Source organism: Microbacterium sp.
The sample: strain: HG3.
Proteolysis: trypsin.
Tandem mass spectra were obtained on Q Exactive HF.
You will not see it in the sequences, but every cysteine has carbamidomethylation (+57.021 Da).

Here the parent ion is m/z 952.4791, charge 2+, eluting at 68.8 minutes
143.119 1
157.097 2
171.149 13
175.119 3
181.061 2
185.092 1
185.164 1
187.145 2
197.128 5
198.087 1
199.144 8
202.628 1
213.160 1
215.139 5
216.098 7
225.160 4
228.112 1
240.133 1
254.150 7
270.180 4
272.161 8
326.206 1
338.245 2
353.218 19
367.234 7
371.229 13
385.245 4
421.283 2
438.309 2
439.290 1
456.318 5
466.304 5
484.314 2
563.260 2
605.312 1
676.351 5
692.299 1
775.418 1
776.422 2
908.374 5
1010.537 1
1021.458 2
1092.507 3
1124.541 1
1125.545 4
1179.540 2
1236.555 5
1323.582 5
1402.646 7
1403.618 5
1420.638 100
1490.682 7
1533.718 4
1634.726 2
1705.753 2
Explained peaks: 175.119 (y1); 563.260 (y4); 692.299 (y5); 908.374 (y7); 1021.458 (y8); 1092.507 (y9); 1179.540 (y10); 1236.555 (y11); 1323.582 (y12); 1420.638 (y13); 1533.718 (y14); 157.097 (b2); 270.180 (b3); 371.229 (b4); 484.314 (b5); 1403.618 (y13-NH3); 353.218 (b4-H2O); 466.304 (b5-H2O); 456.318 (a5); 185.092 (internal PS); 187.145 (internal IT-CO); 197.128 (internal IT-H2O); 198.087 (internal GSA-H2O); 215.139 (internal IT); 216.098 (internal GSA); 254.150 (internal GIT-H2O); 272.161 (internal GIT); 385.245 (internal GITL)
Putative peptide: VGITLPSGSALSEEQMER
ID confidence: 99%
Modifications: none; Theoretical neutral mass: 1902.9357 Da; Bond coverage: 13 of 17; Measured neutral mass: 1902.944 Da; Residues whose order the peaks leave open: V1-G2, S12-E13, Q15-E17
Likely interfering peptide: VVSQSDYDAYVASLEEK/2 at m/z 951.95, with 199.144 (b2); 605.312 (y5); 676.351 (y6); 775.418 (y7); 1124.541 (y10)